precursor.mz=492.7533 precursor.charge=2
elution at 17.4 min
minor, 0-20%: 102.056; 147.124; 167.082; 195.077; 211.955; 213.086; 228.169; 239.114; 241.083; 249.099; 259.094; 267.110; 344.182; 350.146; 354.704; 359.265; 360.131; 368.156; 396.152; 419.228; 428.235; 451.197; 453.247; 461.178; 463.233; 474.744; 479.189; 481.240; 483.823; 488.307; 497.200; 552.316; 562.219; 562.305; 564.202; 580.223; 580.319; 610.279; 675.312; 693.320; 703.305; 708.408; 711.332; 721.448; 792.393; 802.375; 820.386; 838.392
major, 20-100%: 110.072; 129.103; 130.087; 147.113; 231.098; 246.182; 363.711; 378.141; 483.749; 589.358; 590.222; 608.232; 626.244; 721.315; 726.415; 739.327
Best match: EEHTELVK
Chance of being right: 99%
Modified residues: none; Elemental formula: C42H69N11O16; Intensity explained: 85%; Backbone bonds with an ion: 7 of 7; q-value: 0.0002; Protein's organism: Clostridioides difficile; Order taken from the database: none
Peak annotations:
147.113  y1
130.087  y1-NH3
608.232  b5-H2O
129.103  y1-H2O
110.072  imm. H
721.315  b6-H2O
483.749  precursor-H2O(2+)
363.711  y6(2+)
231.098  a2
589.358  y5
739.327  b6
626.244  b5
378.141  b3-H2O
246.182  y2
726.415  y6
354.704  y6-H2O(2+)
479.189  b4-H2O
481.240  internal HTEL
344.182  internal TEL
396.152  b3
359.265  y3
241.083  b2-H2O
488.307  y4
239.114  internal HT
419.228  y7-H2O(2+)
368.156  a3
820.386  b7-H2O
102.056  a1
267.110  internal EH
711.332  a6
497.200  b4
708.408  y6-H2O
838.392  b7
249.099  internal EH-H2O
428.235  y7(2+)
228.169  y2-H2O
259.094  b2

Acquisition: Organism(s): Clostridioides difficile 630. Experimental condition: strain: 630; material: spores; extract: total spore proteins, urea 8 M. Proteins were cut into peptides with trypsin. Spectra were acquired by HCD fragmentation; the instrument was Q Exactive HF.